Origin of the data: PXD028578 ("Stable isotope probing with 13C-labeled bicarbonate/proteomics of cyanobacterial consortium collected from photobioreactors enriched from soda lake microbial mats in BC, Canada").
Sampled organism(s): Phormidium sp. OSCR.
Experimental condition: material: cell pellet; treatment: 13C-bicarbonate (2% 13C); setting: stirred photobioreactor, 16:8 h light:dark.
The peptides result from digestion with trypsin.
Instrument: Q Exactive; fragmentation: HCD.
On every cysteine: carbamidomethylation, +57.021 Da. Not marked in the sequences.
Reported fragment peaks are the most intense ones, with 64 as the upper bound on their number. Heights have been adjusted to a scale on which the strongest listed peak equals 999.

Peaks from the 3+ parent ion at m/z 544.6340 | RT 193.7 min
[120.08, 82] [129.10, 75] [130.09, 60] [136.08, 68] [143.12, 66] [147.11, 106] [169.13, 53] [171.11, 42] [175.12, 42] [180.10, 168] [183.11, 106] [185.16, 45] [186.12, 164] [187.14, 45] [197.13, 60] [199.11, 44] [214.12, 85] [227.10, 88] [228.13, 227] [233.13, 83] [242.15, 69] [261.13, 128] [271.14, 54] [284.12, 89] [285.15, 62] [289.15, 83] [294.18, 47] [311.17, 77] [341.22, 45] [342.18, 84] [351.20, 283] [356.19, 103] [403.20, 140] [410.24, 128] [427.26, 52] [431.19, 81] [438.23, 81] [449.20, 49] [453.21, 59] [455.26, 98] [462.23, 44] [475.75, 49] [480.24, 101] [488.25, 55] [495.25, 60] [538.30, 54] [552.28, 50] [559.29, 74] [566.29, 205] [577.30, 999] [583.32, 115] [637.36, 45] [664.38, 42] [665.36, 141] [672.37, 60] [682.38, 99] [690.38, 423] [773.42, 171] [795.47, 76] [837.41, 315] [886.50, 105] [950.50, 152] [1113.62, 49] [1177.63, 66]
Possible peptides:
  AGLNVGAVLM(ox)LPEGFK, 99%
Modifications: oxidation on M10
Bonds covered: 12 of 15
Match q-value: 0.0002
Measured neutral mass: 1630.880 Da
Residues the ladder does not order: A1-L3, G6-A7
Annotated peaks: y1+ at 147.11, y2+ at 294.18, y3+ at 351.20, y4+ at 480.24, y5+ at 577.30, y5++ at 289.15, y6+ at 690.38, y7+ at 837.41, y8+ at 950.50, y8++ at 475.75, y11+ at 1177.63, b3+ at 242.15, b4+ at 356.19, b5+ at 455.26, b7+ at 583.32, b8+ at 682.38, b9+ at 795.47, y1-H2O+ at 129.10, y1-NH3+ at 130.09, y4-H2O+ at 462.23, y5-H2O+ at 559.29, y6-H2O+ at 672.37, y7-CH4SO+ at 773.42, y8-CH4SO+ at 886.50, y11-CH4SO+ at 1113.62, b5-NH3+ at 438.23, b6-NH3+ at 495.25, b7-NH3+ at 566.29, b8-H2O+ at 664.38, b8-NH3+ at 665.36, a5+ at 427.26, GL-CO internal at 143.12, GL internal at 171.11, NV-CO internal at 186.12, PE-CO internal at 199.11, NV internal at 214.12, PE internal at 227.10, LN internal at 228.13, LM(ox)-CO internal at 233.13, LM(ox) internal at 261.13, NVG internal at 271.14, PEG internal at 284.12, GLN internal at 285.15, GAVL internal at 341.22, NVGA internal at 342.18, PEGF internal at 431.19, immonium F at 120.08